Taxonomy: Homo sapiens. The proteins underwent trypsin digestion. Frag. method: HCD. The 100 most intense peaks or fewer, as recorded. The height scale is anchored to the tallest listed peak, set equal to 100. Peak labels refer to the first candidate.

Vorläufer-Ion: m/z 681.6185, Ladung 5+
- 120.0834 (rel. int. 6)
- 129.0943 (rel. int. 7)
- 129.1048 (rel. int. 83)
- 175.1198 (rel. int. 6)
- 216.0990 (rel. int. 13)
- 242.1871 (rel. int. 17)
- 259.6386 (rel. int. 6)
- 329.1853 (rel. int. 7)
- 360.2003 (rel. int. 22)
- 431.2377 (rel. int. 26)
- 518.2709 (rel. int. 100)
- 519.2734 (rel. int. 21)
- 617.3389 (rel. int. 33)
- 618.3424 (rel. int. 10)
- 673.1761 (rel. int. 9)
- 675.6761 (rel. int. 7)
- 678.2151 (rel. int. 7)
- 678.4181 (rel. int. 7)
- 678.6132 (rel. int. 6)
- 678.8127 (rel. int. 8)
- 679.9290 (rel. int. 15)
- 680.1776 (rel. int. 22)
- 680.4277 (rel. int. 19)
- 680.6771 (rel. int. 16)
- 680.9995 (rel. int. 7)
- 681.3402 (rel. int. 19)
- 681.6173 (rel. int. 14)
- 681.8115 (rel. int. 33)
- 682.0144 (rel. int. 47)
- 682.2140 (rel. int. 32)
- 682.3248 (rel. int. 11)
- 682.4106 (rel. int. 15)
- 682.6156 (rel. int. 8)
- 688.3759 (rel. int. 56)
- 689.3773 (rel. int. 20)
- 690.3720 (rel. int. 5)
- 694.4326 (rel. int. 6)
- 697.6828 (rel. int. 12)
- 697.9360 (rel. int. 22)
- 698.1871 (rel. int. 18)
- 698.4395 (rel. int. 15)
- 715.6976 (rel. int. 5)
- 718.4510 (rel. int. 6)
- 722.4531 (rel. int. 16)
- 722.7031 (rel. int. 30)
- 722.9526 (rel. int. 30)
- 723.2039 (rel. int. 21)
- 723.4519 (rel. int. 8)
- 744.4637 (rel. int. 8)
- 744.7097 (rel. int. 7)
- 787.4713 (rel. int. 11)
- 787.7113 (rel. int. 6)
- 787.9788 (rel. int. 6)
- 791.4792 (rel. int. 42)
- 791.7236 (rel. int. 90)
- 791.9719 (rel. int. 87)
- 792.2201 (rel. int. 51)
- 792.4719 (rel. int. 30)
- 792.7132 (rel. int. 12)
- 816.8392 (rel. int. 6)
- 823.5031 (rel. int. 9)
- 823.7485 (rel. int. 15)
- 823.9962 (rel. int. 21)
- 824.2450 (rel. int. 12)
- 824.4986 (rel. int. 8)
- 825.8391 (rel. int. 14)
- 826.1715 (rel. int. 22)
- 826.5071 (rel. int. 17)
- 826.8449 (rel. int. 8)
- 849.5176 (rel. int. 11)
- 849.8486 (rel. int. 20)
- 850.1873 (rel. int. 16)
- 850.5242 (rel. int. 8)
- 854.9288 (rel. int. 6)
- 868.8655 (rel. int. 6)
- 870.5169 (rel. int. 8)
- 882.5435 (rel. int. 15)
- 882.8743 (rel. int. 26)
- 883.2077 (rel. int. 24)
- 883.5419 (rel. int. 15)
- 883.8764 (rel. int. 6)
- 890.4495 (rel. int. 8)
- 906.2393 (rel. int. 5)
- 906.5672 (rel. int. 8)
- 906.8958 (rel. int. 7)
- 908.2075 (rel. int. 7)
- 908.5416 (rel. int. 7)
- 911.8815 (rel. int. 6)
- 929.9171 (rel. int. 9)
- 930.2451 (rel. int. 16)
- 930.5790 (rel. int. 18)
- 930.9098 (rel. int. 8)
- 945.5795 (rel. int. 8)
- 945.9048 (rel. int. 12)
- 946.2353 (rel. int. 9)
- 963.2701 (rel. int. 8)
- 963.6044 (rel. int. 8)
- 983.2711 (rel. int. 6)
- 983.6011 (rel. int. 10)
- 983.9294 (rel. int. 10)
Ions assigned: 175.1198 y1 | 360.2003 y3 | 431.2377 y4 | 518.2709 y5 | 259.6386 y5(2+) | 617.3389 y6 | 688.3759 y7 | 983.2711 y24(3+) | 242.1871 b2 | 906.2393 b21(3+) | 929.9171 b22(3+) | 678.2151 prec-NH3(5+) | 681.6173 prec(5+) | 329.1853 internal SQI | 120.0834 imm. F | 519.2734 y5 13C | 618.3424 y6 13C | 678.4181 prec-NH3(5+) 13C | 678.6132 prec-NH3(5+) 13C2 | 678.8127 prec-NH3(5+) 13C3 | 689.3773 y7 13C | 906.5672 b21(3+) 13C | 906.8958 b21(3+) 13C2 | 930.2451 b22(3+) 13C | 930.5790 b22(3+) 13C2 | 930.9098 b22(3+) 13C3 | 983.6011 y24(3+) 13C | 983.9294 y24(3+) 13C2
Best hit: LKSQILLKKYLMKRRWKKNFIAVSAANR 90%
Mods: none | Molecular formula: C157H267N47O35S | Precursor mass error: +8.3 ppm | Explained intensity: 27% | Bonds covered: 8 of 27 | Source protein: Myosin light chain kinase 2, skeletal/cardiac muscle (MYLK2, Q9H1R3) | Protein positions: 554-581 | Organism: Homo sapiens | Residues the ladder does not order: L1-K2, S3-Q4, I5-I21, A26-N27